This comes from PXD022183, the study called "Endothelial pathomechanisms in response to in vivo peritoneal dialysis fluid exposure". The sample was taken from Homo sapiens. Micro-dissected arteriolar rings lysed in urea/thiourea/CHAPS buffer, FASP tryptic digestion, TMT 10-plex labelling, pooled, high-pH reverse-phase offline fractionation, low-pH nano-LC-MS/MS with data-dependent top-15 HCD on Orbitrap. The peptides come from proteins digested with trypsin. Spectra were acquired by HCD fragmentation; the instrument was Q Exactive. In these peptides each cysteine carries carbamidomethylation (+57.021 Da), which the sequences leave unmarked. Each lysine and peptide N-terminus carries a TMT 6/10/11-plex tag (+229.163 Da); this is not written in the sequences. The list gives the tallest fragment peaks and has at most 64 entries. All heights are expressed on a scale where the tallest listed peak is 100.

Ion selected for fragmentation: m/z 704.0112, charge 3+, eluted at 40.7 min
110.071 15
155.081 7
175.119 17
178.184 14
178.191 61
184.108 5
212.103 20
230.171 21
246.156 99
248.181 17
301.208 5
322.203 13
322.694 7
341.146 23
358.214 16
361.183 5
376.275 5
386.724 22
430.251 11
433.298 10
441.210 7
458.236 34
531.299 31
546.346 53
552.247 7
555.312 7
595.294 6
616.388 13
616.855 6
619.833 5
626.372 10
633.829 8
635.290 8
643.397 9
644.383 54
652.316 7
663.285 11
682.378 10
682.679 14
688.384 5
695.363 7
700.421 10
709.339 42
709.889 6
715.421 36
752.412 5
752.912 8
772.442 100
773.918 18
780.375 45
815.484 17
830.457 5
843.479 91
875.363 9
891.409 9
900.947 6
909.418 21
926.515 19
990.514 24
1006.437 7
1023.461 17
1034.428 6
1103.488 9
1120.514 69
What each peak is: y1 +R = 175.119, y2 +A = 246.156, y3 +D = 361.183, y4 +P = 458.236, y5 +H = 595.294, y6 +G = 652.316, y7 +G = 709.339, y8 +A = 780.375, y9 +E = 909.418, y10 +N = 1023.461, y11 +P = 1120.514, b1 +A = 301.208, b2 +E = 430.251, b3 +T = 531.299, b4 +L = 644.383, b5 +A = 715.421, b6 +G = 772.442, b7 +A = 843.479, b8 +M[Oxidation] = 990.514, y4-NH3 = 441.210, y6-NH3 = 635.290, y9-H2O = 891.409, y10-NH3 = 1006.437, y11-NH3 = 1103.488, y11-NH3^2+ = 552.247, b4-H2O = 626.372, b8-CH4SO = 926.515, a4 = 616.388, a7 = 815.484, precursor-CH4SO^3+ = 682.679, internal PN-CO = 184.108, internal PN = 212.103, internal PNE = 341.146, H immonium = 110.071, cleaved tag = 230.171
Possible sequences:
* AETLAGAM[Oxidation]PNEAGGHPDAR (99%)
Modified residues: oxidation on M8
Calculated mass: 2109.0112 Da
Backbone bonds with an ion: 18 of 18
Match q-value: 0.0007
Taxon: Homo sapiens
Precursor neutral mass: 2109.012 Da
Stretches of unproven order: none